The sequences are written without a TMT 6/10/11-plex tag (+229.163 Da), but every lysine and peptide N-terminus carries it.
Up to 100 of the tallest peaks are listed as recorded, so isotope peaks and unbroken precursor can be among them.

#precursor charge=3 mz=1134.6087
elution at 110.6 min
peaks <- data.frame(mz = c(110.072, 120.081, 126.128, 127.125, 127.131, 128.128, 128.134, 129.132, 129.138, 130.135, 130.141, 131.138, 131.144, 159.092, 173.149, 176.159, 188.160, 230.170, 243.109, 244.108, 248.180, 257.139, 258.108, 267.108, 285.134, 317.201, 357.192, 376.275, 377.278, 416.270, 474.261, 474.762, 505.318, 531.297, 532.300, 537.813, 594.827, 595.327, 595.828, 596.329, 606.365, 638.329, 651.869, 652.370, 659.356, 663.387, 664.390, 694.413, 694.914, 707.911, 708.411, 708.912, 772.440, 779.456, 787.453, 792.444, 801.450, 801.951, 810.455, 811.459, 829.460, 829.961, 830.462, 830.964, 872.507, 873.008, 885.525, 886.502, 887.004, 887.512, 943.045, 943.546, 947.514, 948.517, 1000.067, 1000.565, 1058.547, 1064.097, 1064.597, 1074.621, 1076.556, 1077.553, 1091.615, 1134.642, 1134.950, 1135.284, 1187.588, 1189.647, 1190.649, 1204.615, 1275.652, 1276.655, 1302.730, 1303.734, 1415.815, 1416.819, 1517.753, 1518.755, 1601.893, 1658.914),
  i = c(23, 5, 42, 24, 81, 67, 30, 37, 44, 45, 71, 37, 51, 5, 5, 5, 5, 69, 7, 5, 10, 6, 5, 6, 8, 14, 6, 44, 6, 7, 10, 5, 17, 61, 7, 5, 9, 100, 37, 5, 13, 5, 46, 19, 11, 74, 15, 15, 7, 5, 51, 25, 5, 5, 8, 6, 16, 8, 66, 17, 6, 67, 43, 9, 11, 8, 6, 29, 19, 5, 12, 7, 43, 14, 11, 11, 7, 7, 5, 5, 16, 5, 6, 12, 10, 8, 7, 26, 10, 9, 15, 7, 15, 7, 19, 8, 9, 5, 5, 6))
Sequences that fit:
1. SVDGKEDLIWGLLNQAQEHFGTEK, very strong
PTMs: only the fixed ones
Elemental formula: C144[13C]12H244N35[15N]3O46
Calculated mass: 3400.8236 Da
Explained intensity: 93%
Neutral mass: 3400.804 Da
Order not shown by the fragments: G4-E6
Ion assignments: 110.072 is Imm-H, 120.081 is Imm-F, 126.128 is tag reporter, 127.125 is tag reporter, 127.131 is tag reporter, 128.128 is tag reporter, 128.134 is tag reporter, 129.132 is tag reporter, 129.138 is tag reporter, 130.135 is tag reporter, 130.141 is tag reporter, 131.138 is tag reporter, 131.144 is tag reporter, 159.092 is Imm-W, 230.170 is cleaved tag, 243.109 is internal NQ, 244.108 is internal WG, 257.139 is internal HF-28, 258.108 is internal QE, 267.108 is internal EH, 285.134 is internal HF, 317.201 is b1, 357.192 is internal IWG, 376.275 is y1, 377.278 is y1 iso1, 416.270 is b2, 474.261 is y6^2+, 474.762 is y6^2+ iso1, 505.318 is y2, 531.297 is b3, 532.300 is b3 iso1, 537.813 is b6^2+, 595.327 is b7^2+, 595.828 is b7^2+ iso1, 596.329 is b7^2+ iso2, 606.365 is y3, 638.329 is y9^2+, 651.869 is b8^2+, 652.370 is b8^2+ iso1, 659.356 is internal DGKE, 663.387 is y4, 664.390 is y4 iso1, 708.411 is b9^2+, 708.912 is b9^2+ iso1, 792.444 is y5-18, 801.450 is b10^2+, 801.951 is b10^2+ iso1, 810.455 is y5, 811.459 is y5 iso1, 829.961 is b11^2+, 830.462 is b11^2+ iso1, 830.964 is b11^2+ iso2, 886.502 is b12^2+, 887.004 is b12^2+ iso1, 887.512 is b12^2+ iso2, 943.045 is b13^2+, 943.546 is b13^2+ iso1, 947.514 is y6, 948.517 is y6 iso1, 1000.067 is b14^2+, 1000.565 is b14^2+ iso1, 1058.547 is y7-18, 1064.097 is b15^2+, 1064.597 is b15^2+ iso1, 1074.621 is b6, 1076.556 is y7, 1077.553 is y7 iso1, 1187.588 is y8-17, 1189.647 is b7, 1190.649 is b7 iso1, 1204.615 is y8, 1275.652 is y9, 1276.655 is y9 iso1, 1302.730 is b8, 1303.734 is b8 iso1, 1415.815 is b9, 1416.819 is b9 iso1, 1517.753 is y11, 1518.755 is y11 iso1, 1601.893 is b10, 1658.914 is b11

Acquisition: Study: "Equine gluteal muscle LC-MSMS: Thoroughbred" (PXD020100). Organism of origin: Equus caballus. The study asks which muscle proteins and pathways underlie susceptibility to recurrent exertional rhabdomyolysis in Thoroughbred racehorses. Gluteus medius biopsies from race-trained mares taken after exercise were compared between healthy controls and RER-susceptible horses (between episodes) by TMT-labelled quantitative proteomics; dantrolene-treated susceptible horses were studied by RNA-seq. The single deposited run is a merged TMT11 multiplex containing all samples. Sample conditions: strain: Thoroughbred; material: gluteus medius muscle; mixed groups: 5 RER-susceptible and 5 control horses in one TMT11 multiplex. Protease used: trypsin. Analysis was carried out on Q Exactive HF.